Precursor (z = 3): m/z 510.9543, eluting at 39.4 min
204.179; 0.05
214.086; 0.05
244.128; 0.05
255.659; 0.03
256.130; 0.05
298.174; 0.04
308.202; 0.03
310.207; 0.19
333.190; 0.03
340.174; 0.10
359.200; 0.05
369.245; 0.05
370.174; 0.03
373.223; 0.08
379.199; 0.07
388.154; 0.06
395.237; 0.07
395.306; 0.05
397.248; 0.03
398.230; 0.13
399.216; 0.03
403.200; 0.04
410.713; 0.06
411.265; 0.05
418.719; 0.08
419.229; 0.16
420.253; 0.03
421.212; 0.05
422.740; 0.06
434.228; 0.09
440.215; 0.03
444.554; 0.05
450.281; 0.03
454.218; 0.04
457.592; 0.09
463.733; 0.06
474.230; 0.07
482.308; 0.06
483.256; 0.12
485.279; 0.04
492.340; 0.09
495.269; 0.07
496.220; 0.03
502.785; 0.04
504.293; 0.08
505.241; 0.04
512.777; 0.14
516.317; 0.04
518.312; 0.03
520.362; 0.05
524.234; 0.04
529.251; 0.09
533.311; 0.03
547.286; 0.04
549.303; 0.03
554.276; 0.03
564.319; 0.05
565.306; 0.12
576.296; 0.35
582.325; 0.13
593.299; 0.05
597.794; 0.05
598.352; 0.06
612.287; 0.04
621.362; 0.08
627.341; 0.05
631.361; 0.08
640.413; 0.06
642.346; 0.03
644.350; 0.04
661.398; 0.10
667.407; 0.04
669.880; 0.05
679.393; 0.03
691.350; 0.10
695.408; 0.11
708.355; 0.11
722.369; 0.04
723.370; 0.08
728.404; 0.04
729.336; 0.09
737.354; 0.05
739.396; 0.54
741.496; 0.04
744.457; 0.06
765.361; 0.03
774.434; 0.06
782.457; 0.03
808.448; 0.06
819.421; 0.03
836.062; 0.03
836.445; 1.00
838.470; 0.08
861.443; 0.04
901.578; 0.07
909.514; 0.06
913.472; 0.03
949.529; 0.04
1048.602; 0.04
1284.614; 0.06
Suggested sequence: NASPIVLPPLMHNK
Confidence: firm, 99%
PTMs: none
Formula: C69H115N19O18S
Theoretical neutral mass: 1529.8388 Da
Bonds covered: 8 of 13
Species: Flavobacterium johnsoniae
Fragment matches: 244.128 = y2-NH3, 256.130 = int. ASP, 298.174 = int. SPI, 370.174 = b4, 397.248 = int. SPIV, 418.719 = y7++, 420.253 = y11+++, 483.256 = b5, 529.251 = y4, 564.319 = b6-H2O, 565.306 = b6-NH3, 576.296 = int. PPLMH, 582.325 = b6, 621.362 = y11-NH3++, 627.341 = b12-NH3++, 642.346 = y5, 695.408 = b7, 722.369 = y6-NH3, 739.396 = y6, 819.421 = y7-NH3, 836.445 = y7, 949.529 = y8, 1048.602 = y9

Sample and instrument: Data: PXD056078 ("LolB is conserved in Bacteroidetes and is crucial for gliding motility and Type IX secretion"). The sample was taken from Flavobacterium johnsoniae. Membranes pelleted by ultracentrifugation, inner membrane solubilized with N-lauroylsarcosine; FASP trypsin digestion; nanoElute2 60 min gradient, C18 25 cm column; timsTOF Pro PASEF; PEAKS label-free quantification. The digestion used trypsin. Acquired on timsTOF Pro.